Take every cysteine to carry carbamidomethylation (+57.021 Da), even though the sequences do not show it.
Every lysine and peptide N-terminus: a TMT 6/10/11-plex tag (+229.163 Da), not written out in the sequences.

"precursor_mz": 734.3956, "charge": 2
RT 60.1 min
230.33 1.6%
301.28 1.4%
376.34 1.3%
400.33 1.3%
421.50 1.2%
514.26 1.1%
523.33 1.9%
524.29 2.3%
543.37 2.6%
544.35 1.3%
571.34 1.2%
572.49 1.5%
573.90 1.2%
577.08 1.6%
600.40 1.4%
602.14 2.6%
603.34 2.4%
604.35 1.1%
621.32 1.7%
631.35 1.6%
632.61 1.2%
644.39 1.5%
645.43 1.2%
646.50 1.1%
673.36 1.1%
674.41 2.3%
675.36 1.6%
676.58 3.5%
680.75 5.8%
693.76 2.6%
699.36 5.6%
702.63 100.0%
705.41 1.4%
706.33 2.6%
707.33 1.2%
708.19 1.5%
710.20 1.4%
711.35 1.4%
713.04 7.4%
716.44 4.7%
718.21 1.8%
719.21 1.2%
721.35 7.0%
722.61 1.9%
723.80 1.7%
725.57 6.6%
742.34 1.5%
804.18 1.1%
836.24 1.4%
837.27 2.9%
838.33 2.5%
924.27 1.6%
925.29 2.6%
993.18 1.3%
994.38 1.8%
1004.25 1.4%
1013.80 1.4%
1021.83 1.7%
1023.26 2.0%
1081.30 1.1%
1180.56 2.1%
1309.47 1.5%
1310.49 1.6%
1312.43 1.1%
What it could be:
* AVSIM[+15.9949]GNEVFR (prob. 0.90)
Modifications: oxidation on M5 | Elemental formula: C61[13C]4H107N16[15N]O19S | Explained intensity: 6% | Bond coverage: 1 of 10 | Taxon: Homo sapiens | Measured neutral mass: 1466.777 Da | Stretches of unproven order: A1-M5, G6-R11
Identified fragments:
mz,ion
721.35,y6
725.57,prec-18^2

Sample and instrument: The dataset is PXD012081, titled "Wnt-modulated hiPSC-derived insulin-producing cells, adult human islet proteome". The specimen is from Homo sapiens. Experimental condition: run type: fraction series; material: hiPSC-derived pancreatic endocrine cells and adult pancreatic islets (mixed in TMT pool); extract: basic pH reversed-phase peptide fraction. The enzyme used for digestion was trypsin. MS2 spectra: CID, acquired on Orbitrap Fusion. Fragment m/z values are accurate only to about 0.5.